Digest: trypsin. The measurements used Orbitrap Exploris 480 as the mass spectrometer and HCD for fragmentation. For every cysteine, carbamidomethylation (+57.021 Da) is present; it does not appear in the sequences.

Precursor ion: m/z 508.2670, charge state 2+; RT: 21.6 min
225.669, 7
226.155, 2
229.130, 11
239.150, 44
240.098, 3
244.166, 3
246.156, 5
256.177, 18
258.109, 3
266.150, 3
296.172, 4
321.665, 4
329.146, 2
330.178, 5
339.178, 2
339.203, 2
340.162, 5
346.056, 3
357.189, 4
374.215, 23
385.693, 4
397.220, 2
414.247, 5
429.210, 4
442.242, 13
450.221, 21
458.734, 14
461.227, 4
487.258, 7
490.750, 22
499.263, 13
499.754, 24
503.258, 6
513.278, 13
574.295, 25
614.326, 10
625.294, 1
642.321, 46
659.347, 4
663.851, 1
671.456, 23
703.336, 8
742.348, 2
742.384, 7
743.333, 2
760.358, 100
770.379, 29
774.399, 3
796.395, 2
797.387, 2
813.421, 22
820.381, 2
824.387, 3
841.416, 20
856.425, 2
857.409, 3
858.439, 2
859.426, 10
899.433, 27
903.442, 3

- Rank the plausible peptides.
  VRGEAEQAR
Assignment confidence: 0.99

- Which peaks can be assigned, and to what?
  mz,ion
229.130,y(2)-NH3
239.150,b(2)-NH3
240.098,int EQ-H2O
246.156,y(2)
256.177,b(2)
258.109,int EQ
296.172,b(3)-NH3
321.665,b(6)++
329.146,int AEQ
357.189,y(3)-NH3
374.215,y(3)
385.693,b(7)++
414.247,a(4)
442.242,b(4)
450.221,y(8)-NH3++
458.734,y(8)++
499.263,precursor-H2O++
499.754,precursor-NH3++
503.258,y(4)
513.278,b(5)
574.295,y(5)
614.326,a(6)
625.294,b(6)-NH3
642.321,b(6)
703.336,y(6)
742.348,y(7)-H2O
742.384,a(7)
743.333,y(7)-NH3
760.358,y(7)
770.379,b(7)
813.421,a(8)
824.387,b(8)-NH3
841.416,b(8)
899.433,y(8)-NH3

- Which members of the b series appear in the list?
  b2, b4, b5, b6, b7 and b8.

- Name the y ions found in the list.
  y2, y3, y4, y5, y6, y7 and y8.

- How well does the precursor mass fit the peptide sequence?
  The error is -1.2 ppm, given a calculated m/z of 508.2676.

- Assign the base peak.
  m/z: 760.358 | Ion: y(7) | Description: the last 7 residues (GEAEQAR), charge 1+